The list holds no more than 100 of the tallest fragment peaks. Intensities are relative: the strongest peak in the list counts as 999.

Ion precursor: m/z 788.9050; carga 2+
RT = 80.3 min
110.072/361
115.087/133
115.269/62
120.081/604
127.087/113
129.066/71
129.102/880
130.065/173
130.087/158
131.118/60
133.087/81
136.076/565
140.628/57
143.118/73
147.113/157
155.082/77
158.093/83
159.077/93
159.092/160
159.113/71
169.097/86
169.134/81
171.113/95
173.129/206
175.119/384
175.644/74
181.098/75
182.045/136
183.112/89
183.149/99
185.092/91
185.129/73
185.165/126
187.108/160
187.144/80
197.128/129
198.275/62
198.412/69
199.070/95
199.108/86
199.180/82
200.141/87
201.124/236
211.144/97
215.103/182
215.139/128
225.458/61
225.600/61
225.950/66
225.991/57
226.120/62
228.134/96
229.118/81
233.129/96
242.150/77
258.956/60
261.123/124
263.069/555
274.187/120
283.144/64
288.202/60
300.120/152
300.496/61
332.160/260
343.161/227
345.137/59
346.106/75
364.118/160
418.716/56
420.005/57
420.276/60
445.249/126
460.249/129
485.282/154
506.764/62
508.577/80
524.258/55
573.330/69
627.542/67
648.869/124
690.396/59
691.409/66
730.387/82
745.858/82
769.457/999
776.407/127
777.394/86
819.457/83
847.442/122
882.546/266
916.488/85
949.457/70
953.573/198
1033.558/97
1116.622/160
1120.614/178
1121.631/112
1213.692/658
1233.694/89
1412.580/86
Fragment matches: 175.119 (y1), 274.187 (y2), 460.249 (y4), 573.330 (y5), 769.457 (y7), 882.546 (y8), 953.573 (y9), 1116.622 (y10), 1213.692 (y11), 263.069 (b2), 364.118 (b3), 158.093 (y1-NH3), 648.869 (y12-H2O++), 199.070 (b2-CH4SO), 300.120 (b3-CH4SO), 346.106 (b3-H2O), 332.160 (internal-PYA), 136.076 (imm(Y))
Top hit: DM[Oxidation]TPYALPVIGEVR 99%
Modifications: oxidation on M2; Chemical formula: C70H113N17O22S; Mass error: -0.8 ppm; Explained intensity: 35%; Observed mass: 1575.795 Da; Stretches of unproven order: D1-M2, P8-V9, G11-E12

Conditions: The sample is from Homo sapiens. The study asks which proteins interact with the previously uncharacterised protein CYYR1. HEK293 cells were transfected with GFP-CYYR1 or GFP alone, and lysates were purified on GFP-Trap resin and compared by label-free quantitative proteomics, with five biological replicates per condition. Protease: trypsin. The instrument was Q Exactive HF-X, and the fragmentation method was HCD.